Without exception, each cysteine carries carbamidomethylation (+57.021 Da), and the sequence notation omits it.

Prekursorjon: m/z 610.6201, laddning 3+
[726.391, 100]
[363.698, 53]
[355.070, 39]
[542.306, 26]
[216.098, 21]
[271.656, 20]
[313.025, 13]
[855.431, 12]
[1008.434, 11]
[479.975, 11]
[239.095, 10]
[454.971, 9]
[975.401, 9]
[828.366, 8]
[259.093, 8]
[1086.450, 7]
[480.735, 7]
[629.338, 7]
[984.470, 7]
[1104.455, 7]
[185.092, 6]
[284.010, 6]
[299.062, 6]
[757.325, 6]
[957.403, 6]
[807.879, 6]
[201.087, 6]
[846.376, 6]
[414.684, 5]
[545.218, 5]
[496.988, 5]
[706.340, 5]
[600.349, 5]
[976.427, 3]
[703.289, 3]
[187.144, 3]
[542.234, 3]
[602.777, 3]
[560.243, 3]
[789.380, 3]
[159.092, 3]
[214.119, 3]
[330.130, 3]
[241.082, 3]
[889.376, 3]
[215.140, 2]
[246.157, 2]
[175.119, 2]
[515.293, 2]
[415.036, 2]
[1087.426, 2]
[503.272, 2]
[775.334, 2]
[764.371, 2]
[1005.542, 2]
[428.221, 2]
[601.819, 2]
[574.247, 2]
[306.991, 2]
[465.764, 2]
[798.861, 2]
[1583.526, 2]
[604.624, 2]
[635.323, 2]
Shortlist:
1. SQWGTAGSAEEPSPQAAR, probability 99%
Mods: none
Chemical formula: C76H116N24O29
Monoisotopic mass: 1828.8340 Da
Intensity explained: 63%
Protein match: Suppressor of cytokine signaling 2 (SOCS2, O14508)
Position in protein: 18-35
Measured neutral mass: 1828.838 Da
Identified fragments:
726.39	y7
363.70	y7^2
542.31	y5
216.10	b2
271.66	y5^2
855.43	y8
828.37	b9-H2O
259.09	internal EE
1086.45	b11-H2O
629.34	y6
984.47	y9
1104.46	b11
185.09	internal PS
757.33	b8-H2O
957.40	b10-H2O
807.88	y16^2
201.09	internal AE
846.38	b9
542.23	b5-H2O
560.24	b5
159.09	W immonium
330.13	internal AEE
241.08	internal EE-H2O
246.16	y2
175.12	y1
1087.43	b11-NH3
775.33	b8
428.22	y8^2
604.62	parent-H2O^3

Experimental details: The sample comes from Homo sapiens. The digesting enzyme was trypsin. The method of fragmentation was HCD.